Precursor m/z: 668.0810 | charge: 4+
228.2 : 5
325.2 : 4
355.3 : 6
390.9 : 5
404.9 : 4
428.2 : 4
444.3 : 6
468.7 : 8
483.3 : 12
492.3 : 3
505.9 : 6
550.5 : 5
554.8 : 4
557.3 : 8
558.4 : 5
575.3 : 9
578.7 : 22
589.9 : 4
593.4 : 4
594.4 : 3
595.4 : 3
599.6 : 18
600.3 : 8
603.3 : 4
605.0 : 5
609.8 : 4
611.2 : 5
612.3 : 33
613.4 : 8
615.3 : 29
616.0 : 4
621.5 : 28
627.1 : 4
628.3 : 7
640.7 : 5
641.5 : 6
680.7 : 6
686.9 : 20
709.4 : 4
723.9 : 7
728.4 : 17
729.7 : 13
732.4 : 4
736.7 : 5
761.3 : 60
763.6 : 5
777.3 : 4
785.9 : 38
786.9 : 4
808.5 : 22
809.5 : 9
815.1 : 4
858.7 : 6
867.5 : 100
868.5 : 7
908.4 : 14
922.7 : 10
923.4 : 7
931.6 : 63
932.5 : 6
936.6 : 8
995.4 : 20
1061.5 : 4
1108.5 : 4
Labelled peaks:
468.7,b8++
483.3,b4
578.7,y15+++
595.4,b5-NH3
599.6,y11++
612.3,b5
613.4,b5 iso1
621.5,y16+++
686.9,y18+++
709.4,b6
728.4,y13++
729.7,y19+++
785.9,y14++
808.5,b7
809.5,b7 iso1
867.5,y15++
931.6,y16++
936.6,b8
Top hit: KQLIEPVQYDEQGMAFSTSEGRR
P(correct): 0.90
Runners-up: -
PTMs: none
Molecular formula: C114H181N33O39S
Calculated mass: 2668.2915 Da
Precursor mass error: +1.3 ppm
Matched intensity: 56%
Cleavages seen: 8 of 22
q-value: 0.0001
Order taken from the database: K1-I4, E11-Q12, G13-R23

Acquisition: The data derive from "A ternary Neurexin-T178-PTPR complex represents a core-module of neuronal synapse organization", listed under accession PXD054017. Organisms in this study: Mus musculus and Rattus norvegicus. Sample details: material: brain membrane fraction; treatment: affinity purification with anti-NRX1-3; method: Orbitrap Elite, CID top10. Enzyme: trypsin. Fragments were measured at unit resolution, so match them within 0.5 m/z.